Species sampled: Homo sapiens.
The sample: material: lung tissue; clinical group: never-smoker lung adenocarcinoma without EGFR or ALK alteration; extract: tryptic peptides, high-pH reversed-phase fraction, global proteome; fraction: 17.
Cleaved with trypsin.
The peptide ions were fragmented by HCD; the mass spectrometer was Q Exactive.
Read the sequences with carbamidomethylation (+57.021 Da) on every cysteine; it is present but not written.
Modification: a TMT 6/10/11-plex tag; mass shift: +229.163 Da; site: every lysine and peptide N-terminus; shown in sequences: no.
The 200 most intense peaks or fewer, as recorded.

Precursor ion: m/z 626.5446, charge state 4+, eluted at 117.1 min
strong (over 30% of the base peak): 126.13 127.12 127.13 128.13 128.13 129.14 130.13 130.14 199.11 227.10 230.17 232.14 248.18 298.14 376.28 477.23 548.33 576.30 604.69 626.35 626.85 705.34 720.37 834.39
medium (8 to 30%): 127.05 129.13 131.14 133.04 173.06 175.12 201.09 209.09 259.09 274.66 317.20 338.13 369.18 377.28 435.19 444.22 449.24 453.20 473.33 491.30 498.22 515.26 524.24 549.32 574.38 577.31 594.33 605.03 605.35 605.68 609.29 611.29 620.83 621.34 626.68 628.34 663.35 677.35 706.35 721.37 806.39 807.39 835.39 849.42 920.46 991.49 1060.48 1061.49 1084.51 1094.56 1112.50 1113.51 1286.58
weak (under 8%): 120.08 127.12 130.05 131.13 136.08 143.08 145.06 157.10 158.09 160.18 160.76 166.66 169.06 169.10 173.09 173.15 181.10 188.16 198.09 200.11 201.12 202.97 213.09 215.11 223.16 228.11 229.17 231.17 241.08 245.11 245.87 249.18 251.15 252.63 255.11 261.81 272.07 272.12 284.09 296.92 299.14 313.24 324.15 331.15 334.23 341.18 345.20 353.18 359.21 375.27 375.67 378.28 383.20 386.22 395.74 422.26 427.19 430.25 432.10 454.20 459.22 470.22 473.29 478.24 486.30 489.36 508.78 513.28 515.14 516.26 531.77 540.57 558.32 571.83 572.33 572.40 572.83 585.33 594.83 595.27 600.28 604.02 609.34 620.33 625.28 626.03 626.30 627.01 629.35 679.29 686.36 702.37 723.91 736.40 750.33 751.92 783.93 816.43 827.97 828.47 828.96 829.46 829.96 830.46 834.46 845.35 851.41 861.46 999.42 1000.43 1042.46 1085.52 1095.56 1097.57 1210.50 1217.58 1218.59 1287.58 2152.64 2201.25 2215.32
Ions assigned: 376.28 = y1 +K | 491.30 = y2 +D | 548.33 = y3 +G | 663.35 = y4 +D | 720.37 = y5 +G | 849.42 = y6 +E | 920.46 = y7 +A | 991.49 = y8 +A | 1217.58 = y10 +PE | 609.29 = y10++ | 317.20 = b1 +S | 477.23 = b2 +C | 576.30 = b3 +V | 705.34 = b4 +E | 834.39 = b5 +E | 1060.48 = b7 +PE | 1286.58 = b9 +PE | 473.29 = y2-H2O | 702.37 = y5-H2O | 600.28 = y10-H2O++ | 459.22 = b2-H2O | 449.24 = a2 | 677.35 = a4 | 806.39 = a5 | 272.12 = int. EAA | 298.14 = int. PEA | 324.15 = int. PEP | 369.18 = int. PEAA | 453.20 = int. EPEP | 498.22 = int. PEAAE | 524.24 = int. PEPEA | 595.27 = int. PEPEAA | 679.29 = int. PEPEPE | 133.04 = Imm-C(cam) | 230.17 = tag ion | 126.13 = reporter | 127.12 = reporter | 127.12 = reporter | 127.13 = reporter | 128.13 = reporter | 128.13 = reporter | 129.13 = reporter | 129.14 = reporter | 130.13 = reporter | 130.14 = reporter | 131.13 = reporter | 131.14 = reporter | 231.17 = tag ion isotope | 299.14 = int. PEA isotope | 377.28 = y1 isotope | 378.28 = y1 2nd isotope | 454.20 = int. EPEP isotope | 478.24 = b2 isotope | 577.31 = b3 isotope | 706.35 = b4 isotope | 721.37 = y5 isotope | 807.39 = a5 isotope | 835.39 = b5 isotope | 1061.49 = b7 isotope | 1218.59 = y10 isotope | 1287.58 = b9 isotope
Candidate sequences:
  SCVEEPEPEPEAAEGDGDK (prob. 99%)
Elemental formula: C98[13C]8H165N23[15N]2O42S
Calculated monoisotopic mass: 2502.1474 Da
Precursor mass error: +0.8 ppm
Explained intensity: 54%
Backbone bonds with an ion: 15 of 18
Protein: Hepatoma-derived growth factor (HDGF, P51858)
Protein positions: 107-125
Protein's organism: Homo sapiens
Observed mass: 2502.149 Da